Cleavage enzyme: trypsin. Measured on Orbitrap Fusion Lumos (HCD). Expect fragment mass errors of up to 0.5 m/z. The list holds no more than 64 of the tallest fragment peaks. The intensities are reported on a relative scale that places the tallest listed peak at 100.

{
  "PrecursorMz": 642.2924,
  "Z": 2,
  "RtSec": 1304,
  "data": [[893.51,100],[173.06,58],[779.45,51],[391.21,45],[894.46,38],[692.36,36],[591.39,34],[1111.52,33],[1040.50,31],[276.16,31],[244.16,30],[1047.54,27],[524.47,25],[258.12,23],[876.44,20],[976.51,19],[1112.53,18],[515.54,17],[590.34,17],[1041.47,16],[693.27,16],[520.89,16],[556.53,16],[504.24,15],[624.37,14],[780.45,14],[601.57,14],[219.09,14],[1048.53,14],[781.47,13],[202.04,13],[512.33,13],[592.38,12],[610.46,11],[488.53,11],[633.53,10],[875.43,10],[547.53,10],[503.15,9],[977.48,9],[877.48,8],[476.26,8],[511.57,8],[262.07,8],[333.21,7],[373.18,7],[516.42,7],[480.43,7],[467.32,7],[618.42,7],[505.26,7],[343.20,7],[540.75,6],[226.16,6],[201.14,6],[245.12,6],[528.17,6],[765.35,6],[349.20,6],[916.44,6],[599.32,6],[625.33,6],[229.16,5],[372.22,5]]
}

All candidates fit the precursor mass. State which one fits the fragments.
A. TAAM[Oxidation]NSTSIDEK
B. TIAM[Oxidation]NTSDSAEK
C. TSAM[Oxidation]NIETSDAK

(A)

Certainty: 0.99
Fragment annotation: y8 893.51 | b2 173.06 | y7 779.45 | y3 or b4 391.21 | y8 isotope 894.46 | y6 692.36 | y5 591.39 | y10 1111.52 | y9 1040.50 | y2 276.16 | b3 244.16 | y2-H2O 258.12 | b9-NH3 or y8-NH3 876.44 | y10 isotope 1112.53 | y9 isotope 1041.47 | y9^2 520.89 | y10^2 556.53 | y4 504.24 | y7 isotope 780.45 | y5 isotope 592.38 | prec-H2O^2 633.53 | b9-H2O or y8-H2O 875.43 | b5 505.26 | b3-H2O 226.16